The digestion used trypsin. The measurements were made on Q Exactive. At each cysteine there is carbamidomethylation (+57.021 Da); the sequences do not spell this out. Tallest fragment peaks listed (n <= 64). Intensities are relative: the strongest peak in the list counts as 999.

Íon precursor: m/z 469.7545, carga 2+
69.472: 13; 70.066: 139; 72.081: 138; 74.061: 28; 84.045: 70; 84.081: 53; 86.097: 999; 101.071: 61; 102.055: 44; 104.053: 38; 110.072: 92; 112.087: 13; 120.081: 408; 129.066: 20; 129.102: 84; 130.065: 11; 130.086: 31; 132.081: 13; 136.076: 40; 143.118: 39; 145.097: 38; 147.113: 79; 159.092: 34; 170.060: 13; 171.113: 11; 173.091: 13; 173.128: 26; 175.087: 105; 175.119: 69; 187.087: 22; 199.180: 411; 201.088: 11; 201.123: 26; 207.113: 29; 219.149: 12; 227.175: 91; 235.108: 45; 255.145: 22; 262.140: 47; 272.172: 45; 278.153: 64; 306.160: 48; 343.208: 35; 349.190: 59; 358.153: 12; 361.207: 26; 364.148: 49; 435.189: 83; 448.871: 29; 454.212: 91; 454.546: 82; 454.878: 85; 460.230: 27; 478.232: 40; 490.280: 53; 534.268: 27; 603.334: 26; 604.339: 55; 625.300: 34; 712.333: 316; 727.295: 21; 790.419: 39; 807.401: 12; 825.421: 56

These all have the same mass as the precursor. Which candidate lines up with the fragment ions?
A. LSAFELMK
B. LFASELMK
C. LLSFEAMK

The peptide is LLSFEAMK (C).

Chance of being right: 99%
Identified fragments: {"imm L/I": 86.097, "a(2)": 199.180, "imm F": 120.081, "y(6)": 712.333, "b(2)": 227.175, "y(1)-H2O": 129.102, "int SFEA": 435.189, "y(1)": 147.113, "imm E-H2O": 84.045, "y(2)": 278.153, "y(3)": 349.190, "y(7)": 825.421, "imm K-NH3": 84.081, "int SFE": 364.148, "int SF": 235.108, "imm E": 102.055, "y(4)": 478.232, "imm M": 104.053, "y(5)": 625.300, "y(1)-NH3": 130.086, "int SF-CO": 207.113, "int LS": 201.123, "int LS-CO": 173.128, "int EA-CO": 173.091, "y(7)-H2O": 807.401, "int EA": 201.088}